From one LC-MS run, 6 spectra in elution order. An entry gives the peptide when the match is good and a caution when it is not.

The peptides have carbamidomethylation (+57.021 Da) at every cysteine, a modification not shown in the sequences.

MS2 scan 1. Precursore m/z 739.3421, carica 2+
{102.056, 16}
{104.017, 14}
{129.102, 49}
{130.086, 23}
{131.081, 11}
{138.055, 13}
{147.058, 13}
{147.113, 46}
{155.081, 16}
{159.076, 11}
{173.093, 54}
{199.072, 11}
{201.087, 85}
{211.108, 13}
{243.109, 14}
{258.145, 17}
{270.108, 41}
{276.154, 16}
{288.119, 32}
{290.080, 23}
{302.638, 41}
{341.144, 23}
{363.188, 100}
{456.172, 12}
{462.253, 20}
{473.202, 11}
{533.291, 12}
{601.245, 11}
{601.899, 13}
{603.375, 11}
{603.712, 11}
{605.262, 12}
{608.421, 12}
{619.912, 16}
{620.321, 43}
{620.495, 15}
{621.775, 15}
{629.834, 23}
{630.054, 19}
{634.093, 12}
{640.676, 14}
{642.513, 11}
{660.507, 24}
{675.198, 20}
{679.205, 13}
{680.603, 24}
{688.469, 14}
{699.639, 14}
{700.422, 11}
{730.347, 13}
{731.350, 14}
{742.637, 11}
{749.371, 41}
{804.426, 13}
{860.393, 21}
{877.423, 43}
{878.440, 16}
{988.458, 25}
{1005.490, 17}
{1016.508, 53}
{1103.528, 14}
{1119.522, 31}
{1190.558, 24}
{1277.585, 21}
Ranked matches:
- AESANQQESAVSEK (0.99)
Calculated monoisotopic mass: 1476.6692 Da
Precursor error: +0.3 ppm
Source protein: Ubiquitin protein ligase BRE1 (EmuJ_000836300, A0A068YBV6)
Specificity: one end was not made by the enzyme
Fragment annotation: {"102.056": "imm(E)", "129.102": "y1-H2O", "130.086": "y1-NH3", "131.081": "int. SA-CO", "147.113": "y1", "159.076": "int. SA", "173.093": "a2", "201.087": "b2", "243.109": "int. NQ", "258.145": "y2-H2O", "270.108": "b3-H2O", "276.154": "y2", "288.119": "b3", "341.144": "b4-H2O", "363.188": "y3", "456.172": "b5-NH3", "462.253": "y4", "473.202": "b5", "533.291": "y5", "620.321": "y6", "730.347": "prec-H2O²⁺", "731.350": "y7-H2O", "749.371": "y7", "860.393": "y8-NH3", "877.423": "y8", "988.458": "y9-NH3", "1005.490": "y9", "1119.522": "y10", "1190.558": "y11", "1277.585": "y12"}

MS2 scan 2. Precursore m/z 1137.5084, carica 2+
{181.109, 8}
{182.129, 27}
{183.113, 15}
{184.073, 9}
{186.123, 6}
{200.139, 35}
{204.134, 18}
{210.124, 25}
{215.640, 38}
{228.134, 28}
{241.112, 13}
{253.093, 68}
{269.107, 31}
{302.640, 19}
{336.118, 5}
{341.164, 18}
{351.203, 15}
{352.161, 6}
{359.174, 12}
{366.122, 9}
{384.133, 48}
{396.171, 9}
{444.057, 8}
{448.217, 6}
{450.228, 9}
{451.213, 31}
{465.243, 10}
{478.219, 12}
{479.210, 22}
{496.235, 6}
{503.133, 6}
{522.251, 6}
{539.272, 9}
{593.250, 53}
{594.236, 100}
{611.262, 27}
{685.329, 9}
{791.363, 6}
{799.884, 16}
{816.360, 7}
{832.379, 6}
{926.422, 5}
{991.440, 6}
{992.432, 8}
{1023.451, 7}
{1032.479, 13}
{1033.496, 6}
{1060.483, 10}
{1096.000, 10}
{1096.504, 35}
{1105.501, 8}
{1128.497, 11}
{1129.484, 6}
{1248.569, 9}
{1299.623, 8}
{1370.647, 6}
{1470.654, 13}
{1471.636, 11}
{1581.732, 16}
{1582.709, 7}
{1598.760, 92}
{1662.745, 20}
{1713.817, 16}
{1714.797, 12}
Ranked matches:
- QVMHDPMAM(ox)RPFMGYNFGK picked at isotope +1 (0.55)
- QVMHDPM(ox)AMRPFMGYNFGK picked at isotope +1 (0.40)
Fragment annotation (best match): {"186.123": "y2-H2O", "200.139": "a2", "204.134": "y2", "210.124": "b2-H2O", "228.134": "b2", "341.164": "b3-H2O", "351.203": "y3", "359.174": "b3", "384.133": "int. MHD", "448.217": "y4-NH3", "465.243": "y4", "478.219": "b4-H2O", "479.210": "b4-NH3", "496.235": "b4", "593.250": "b5-H2O", "594.236": "b5-NH3", "611.262": "b5", "685.329": "y6", "816.360": "y7", "991.440": "y17-CH4SO²⁺", "1023.451": "y17²⁺", "1060.483": "y9", "1128.497": "prec-NH3²⁺", "1299.623": "y11-CH4SO", "1598.760": "y14-CH4SO", "1662.745": "y14"}

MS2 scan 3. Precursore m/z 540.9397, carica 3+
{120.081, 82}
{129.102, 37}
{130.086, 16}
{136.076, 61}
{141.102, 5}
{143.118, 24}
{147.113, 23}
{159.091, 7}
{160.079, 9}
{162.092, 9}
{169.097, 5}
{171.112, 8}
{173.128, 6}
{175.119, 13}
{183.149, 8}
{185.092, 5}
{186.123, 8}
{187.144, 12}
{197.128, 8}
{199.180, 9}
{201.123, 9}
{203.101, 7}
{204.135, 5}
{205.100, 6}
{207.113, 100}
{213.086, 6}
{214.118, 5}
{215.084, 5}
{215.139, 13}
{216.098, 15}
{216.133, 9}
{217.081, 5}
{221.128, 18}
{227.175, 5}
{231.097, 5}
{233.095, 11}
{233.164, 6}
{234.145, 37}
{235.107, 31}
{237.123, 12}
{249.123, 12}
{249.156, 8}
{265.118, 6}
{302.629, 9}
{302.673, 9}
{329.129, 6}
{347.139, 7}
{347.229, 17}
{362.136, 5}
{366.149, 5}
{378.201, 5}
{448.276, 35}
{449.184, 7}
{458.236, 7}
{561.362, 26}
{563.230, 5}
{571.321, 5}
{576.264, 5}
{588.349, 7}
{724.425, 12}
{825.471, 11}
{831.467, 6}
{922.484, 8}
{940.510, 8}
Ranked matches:
- SFMTNVDTYITLSK picked at isotope +1 (0.99)
Calculated monoisotopic mass: 1618.7913 Da
Source protein: ATP-dependent 6-phosphofructokinase (EmuJ_001128600, A0A068YG69)
Fragment annotation: {"120.081": "imm(F)", "129.102": "y1-H2O", "130.086": "y1-NH3", "136.076": "imm(Y)", "147.113": "y1", "173.128": "int. LS-CO", "186.123": "int. NV-CO", "187.144": "int. IT-CO", "197.128": "int. IT-H2O", "201.123": "int. LS", "205.100": "int. MT-CO", "207.113": "a2", "214.118": "int. NV", "215.084": "int. MT-H2O", "215.139": "int. IT", "216.098": "int. TN", "216.133": "y2-H2O", "217.081": "int. DT", "233.095": "int. MT", "234.145": "y2", "235.107": "b2", "237.123": "int. TY-CO", "265.118": "int. TY", "329.129": "int. MTN-H2O", "347.139": "int. MTN", "347.229": "y3", "366.149": "b3", "378.201": "int. TYI", "448.276": "y4", "449.184": "b4-H2O", "561.362": "y5", "563.230": "b5-H2O", "724.425": "y6", "825.471": "y7", "922.484": "y8-H2O"}

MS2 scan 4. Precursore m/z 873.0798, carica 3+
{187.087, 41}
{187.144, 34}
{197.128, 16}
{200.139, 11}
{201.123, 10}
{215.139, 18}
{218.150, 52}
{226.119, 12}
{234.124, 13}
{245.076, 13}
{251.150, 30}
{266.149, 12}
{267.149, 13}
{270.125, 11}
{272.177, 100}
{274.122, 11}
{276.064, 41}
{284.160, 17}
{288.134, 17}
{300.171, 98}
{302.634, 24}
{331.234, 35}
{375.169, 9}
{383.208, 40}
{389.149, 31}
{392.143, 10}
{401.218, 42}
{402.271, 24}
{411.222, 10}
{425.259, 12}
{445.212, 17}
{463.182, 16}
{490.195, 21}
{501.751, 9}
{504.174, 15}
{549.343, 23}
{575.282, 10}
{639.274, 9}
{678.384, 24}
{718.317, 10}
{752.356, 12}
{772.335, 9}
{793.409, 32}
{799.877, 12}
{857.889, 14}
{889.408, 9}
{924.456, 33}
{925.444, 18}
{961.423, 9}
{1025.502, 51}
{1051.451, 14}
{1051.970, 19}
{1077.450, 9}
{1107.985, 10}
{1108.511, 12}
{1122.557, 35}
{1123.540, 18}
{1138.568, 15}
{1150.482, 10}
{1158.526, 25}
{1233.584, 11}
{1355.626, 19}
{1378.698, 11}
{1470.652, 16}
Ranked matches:
- IWTLCDIDKDGCLTMDEFALAK picked at isotope +2 (0.99)
Calculated monoisotopic mass: 2614.2117 Da
Source protein: Receptor Mediated Endocytosis family member (EmuJ_000851900, A0A068Y8S1)
Fragment annotation: {"187.144": "int. TL-CO", "197.128": "int. TL-H2O", "200.139": "y2-H2O", "201.123": "y2-NH3", "215.139": "int. TL", "218.150": "y2", "245.076": "int. DE", "270.125": "int. WT-H2O", "272.177": "a2", "274.122": "int. LC", "276.064": "int. CD", "288.134": "int. WT", "300.171": "b2", "331.234": "y3", "375.169": "int. TLC", "383.208": "b3-H2O", "389.149": "int. LCD", "392.143": "int. DEF", "401.218": "b3", "402.271": "y4", "463.182": "int. DEFA", "490.195": "int. TLCD", "504.174": "int. CDID", "549.343": "y5", "678.384": "y6", "793.409": "y7", "799.877": "y14²⁺", "924.456": "y8", "1025.502": "y9", "1051.451": "y18²⁺", "1138.568": "y10", "1158.526": "y20²⁺", "1355.626": "y12", "1470.652": "y13"}

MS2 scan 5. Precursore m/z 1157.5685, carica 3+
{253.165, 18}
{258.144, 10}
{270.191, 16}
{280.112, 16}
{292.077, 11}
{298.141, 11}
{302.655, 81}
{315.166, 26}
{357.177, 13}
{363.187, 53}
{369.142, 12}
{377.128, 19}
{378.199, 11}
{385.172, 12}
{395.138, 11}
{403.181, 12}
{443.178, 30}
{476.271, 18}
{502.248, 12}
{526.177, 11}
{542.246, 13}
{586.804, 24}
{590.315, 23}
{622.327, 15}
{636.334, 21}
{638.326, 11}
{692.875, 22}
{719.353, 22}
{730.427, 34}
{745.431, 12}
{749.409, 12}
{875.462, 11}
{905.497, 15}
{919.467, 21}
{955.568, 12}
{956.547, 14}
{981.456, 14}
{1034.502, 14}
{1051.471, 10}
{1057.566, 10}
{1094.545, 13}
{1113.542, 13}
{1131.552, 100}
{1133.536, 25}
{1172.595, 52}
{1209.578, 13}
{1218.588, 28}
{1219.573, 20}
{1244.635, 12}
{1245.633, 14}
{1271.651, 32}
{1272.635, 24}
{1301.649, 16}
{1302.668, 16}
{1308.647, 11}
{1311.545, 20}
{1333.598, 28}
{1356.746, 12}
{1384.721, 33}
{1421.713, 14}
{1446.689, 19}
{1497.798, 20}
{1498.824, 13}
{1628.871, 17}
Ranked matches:
- LRPLSYPETDVILMCFSIDSPDSLENISEK picked at isotope +2 (0.99)
Calculated monoisotopic mass: 3467.6840 Da
Fragment annotation: {"253.165": "b2-NH3", "258.144": "y2-H2O", "270.191": "b2", "292.077": "int. MC", "315.166": "int. NIS", "357.177": "int. LEN", "363.187": "y3", "377.128": "int. CFS-H2O", "395.138": "int. CFS", "403.181": "int. SIDS", "443.178": "int. PETD", "476.271": "y4", "526.177": "int. MCFS", "542.246": "int. PETDV", "586.804": "b10²⁺", "590.315": "y5", "636.334": "b11²⁺", "692.875": "b12²⁺", "719.353": "y6", "730.427": "b6", "749.409": "b13²⁺", "919.467": "y8", "1034.502": "y9", "1057.566": "b9", "1113.542": "y10-H2O", "1131.552": "y10", "1172.595": "b10", "1209.578": "b21-NH3²⁺", "1218.588": "y11", "1271.651": "b11", "1333.598": "y12", "1356.746": "a12", "1384.721": "b12", "1446.689": "y13", "1628.871": "b14"}

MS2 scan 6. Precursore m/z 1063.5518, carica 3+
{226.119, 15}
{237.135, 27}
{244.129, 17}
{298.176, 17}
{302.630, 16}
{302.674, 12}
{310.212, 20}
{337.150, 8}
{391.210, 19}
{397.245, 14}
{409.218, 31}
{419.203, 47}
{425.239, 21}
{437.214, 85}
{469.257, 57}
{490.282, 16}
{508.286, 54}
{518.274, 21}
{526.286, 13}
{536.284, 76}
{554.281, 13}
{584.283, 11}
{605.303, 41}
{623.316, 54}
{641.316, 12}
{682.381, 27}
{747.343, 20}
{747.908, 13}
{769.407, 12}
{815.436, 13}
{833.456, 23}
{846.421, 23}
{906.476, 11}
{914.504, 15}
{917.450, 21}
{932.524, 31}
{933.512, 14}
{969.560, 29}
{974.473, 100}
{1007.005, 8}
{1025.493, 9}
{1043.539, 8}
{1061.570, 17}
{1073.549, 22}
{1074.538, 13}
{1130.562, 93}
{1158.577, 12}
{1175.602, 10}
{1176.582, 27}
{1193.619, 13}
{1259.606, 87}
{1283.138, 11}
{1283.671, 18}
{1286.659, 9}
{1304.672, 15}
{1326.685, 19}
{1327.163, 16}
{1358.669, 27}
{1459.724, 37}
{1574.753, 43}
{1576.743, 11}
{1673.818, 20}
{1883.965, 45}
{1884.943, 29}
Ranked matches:
- EGIHVSPLVEDKPLVDTVEGVGAVYDFFR picked at isotope +1 (0.99)
Calculated monoisotopic mass: 3186.6237 Da
Source protein: long-chain-fatty-acid--CoA ligase (EmuJ_000457800, A0A068Y2K8)
Fragment annotation: {"237.135": "int. HV", "244.129": "int. DK", "298.176": "int. SPL", "310.212": "int. PLV", "397.245": "int. VSPL", "409.218": "a4", "419.203": "b4-H2O", "425.239": "int. PLVD", "437.214": "b4", "469.257": "y3", "508.286": "a5", "518.274": "b5-H2O", "526.286": "int. PLVDT", "536.284": "b5", "554.281": "int. PLVED", "584.283": "y4", "605.303": "b6-H2O", "623.316": "b6", "682.381": "int. PLVEDK", "747.343": "y5", "815.436": "b8-H2O", "833.456": "b8", "846.421": "y6", "906.476": "b17-H2O²⁺", "914.504": "b9-H2O", "917.450": "y7", "932.524": "b9", "974.473": "y8", "1043.539": "b10-H2O", "1061.570": "b10", "1073.549": "y9", "1130.562": "y10", "1158.577": "b11-H2O", "1176.582": "b11", "1259.606": "y11", "1286.659": "b12-H2O", "1304.672": "b12", "1326.685": "y24²⁺", "1358.669": "y12", "1459.724": "y13", "1574.753": "y14", "1673.818": "y15", "1883.965": "y17"}

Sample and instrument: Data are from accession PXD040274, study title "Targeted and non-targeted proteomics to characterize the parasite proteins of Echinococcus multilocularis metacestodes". Material from Echinococcus multilocularis was analysed. Sample details: material: metacestode vesicle tissue; method: nanoLC C18, Q Exactive, data-dependent label-free. enzyme=trypsin. Fragmentation = HCD.